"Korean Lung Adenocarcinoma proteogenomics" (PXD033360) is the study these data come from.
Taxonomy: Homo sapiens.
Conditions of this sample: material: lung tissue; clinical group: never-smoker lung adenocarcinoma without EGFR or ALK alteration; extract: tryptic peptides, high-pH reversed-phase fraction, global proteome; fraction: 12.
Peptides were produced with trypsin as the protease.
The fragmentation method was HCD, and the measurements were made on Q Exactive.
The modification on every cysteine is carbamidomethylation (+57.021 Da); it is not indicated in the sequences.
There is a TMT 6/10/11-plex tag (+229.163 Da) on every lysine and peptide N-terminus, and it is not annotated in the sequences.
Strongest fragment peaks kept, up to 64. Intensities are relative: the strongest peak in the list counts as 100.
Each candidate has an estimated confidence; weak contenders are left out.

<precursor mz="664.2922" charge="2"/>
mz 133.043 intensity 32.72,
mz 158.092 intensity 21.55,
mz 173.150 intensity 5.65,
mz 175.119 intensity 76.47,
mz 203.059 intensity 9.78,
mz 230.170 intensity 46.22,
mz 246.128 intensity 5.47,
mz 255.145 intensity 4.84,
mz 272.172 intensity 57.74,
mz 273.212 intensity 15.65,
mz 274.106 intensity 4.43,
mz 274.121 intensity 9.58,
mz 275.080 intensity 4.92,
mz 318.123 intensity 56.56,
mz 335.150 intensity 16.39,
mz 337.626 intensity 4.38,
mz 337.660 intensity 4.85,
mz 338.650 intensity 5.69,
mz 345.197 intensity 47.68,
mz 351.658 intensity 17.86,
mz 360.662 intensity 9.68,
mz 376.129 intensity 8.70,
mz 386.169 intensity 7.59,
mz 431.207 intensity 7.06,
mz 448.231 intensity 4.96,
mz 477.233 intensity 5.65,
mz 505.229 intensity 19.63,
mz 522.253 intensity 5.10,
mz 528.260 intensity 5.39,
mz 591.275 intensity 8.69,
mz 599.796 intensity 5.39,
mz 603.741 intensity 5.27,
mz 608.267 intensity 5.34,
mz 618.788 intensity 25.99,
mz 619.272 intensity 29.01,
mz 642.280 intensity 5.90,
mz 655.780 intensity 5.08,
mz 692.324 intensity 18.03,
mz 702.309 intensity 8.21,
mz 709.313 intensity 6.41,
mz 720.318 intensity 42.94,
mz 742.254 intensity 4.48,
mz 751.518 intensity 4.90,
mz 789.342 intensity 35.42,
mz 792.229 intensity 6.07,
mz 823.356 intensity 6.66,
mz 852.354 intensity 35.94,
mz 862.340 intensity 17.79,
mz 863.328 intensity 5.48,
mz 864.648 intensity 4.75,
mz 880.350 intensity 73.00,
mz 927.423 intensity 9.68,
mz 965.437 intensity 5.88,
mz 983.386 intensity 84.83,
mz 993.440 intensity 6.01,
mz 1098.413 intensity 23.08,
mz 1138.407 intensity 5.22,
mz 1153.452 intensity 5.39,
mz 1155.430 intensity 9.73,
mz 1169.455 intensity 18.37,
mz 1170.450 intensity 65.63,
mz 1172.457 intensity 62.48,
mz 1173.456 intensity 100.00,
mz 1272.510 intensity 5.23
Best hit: DCNTCICR 0.99
Error: +1.3 ppm
Intensity explained: 57%
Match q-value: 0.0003
Measured neutral mass: 1326.570 Da
Fragment assignments: 175.119 [y1 +R], 335.150 [y2 +C], 448.231 [y3 +I], 608.267 [y4 +C], 709.313 [y5 +T], 823.356 [y6 +N], 983.386 [y7 +C], 345.197 [b1 +D], 505.229 [b2 +C], 619.272 [b3 +N], 720.318 [b4 +T], 880.350 [b5 +C], 993.440 [b6 +I], 1153.452 [b7 +C], 158.092 [y1-NH3], 318.123 [y2-NH3], 431.207 [y3-NH3], 702.309 [b4-H2O], 862.340 [b5-H2O], 863.328 [b5-NH3], 477.233 [a2], 591.275 [a3], 692.324 [a4], 852.354 [a5], 965.437 [a6], 655.780 [prec-NH3++], 246.128 [int. CI-CO], 274.121 [int. CI], 275.080 [int. CN], 376.129 [int. CNT], 133.043 [immonium C(cam)], 230.170 [tag ion]